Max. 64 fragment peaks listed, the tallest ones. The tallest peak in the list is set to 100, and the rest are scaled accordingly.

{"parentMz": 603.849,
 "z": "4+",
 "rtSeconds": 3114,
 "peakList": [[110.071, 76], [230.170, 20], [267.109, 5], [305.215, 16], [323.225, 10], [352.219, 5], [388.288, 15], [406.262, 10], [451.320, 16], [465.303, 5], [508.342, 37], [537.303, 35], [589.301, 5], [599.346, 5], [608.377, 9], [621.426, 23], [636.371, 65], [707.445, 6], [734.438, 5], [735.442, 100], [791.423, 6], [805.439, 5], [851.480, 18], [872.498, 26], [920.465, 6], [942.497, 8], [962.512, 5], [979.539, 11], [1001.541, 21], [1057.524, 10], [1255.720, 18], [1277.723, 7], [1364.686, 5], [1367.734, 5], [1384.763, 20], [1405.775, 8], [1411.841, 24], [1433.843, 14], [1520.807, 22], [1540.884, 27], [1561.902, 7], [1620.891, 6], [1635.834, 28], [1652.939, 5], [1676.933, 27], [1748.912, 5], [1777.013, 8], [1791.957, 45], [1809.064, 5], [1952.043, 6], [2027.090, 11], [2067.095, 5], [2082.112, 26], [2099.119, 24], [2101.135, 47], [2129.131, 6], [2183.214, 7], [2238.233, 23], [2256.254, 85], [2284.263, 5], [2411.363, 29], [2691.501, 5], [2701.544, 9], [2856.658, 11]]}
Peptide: [TMTpro]-TMVVHEK[TMTpro]QDDLGK[TMTpro] (prob. 0.99)
Modified residues: a TMTpro tag on the N-terminus, a TMTpro tag on K7 and a TMTpro tag on K13 | Chemical formula: C87[13C]21H181N21[15N]6O31S | Measured neutral mass: 2411.367 Da | Order not shown by the fragments: none
Labelled peaks: 110.071 -> imm H; 267.109 -> int(HE); 305.215 -> cleaved tag; 406.262 -> b1+; 451.320 -> y1+; 508.342 -> y2+; 537.303 -> b2+; 599.346 -> precursor-H2O++++; 608.377 -> a3+; 621.426 -> y3+; 636.371 -> b3+; 707.445 -> a4+; 735.442 -> b4+; 791.423 -> int(K[TMTpro]QDD); 805.439 -> int(EK[TMTpro]QD); 851.480 -> y5+; 872.498 -> b5+; 962.512 -> y6-NH3+; 979.539 -> y6+; 1001.541 -> b6+; 1411.841 -> y7+; 1433.843 -> b7+; 1540.884 -> y8+; 1561.902 -> b8+; 1676.933 -> b9+; 1777.013 -> y10+; 1791.957 -> b10+

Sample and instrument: Taxon: Rattus norvegicus. Conditions of this sample: material: hippocampus; time: young adult (8 weeks old at start); tmt mix: ethanol gavage and water gavage rats; fraction: 4. For digestion, trypsin was used. MS used: Q Exactive HF.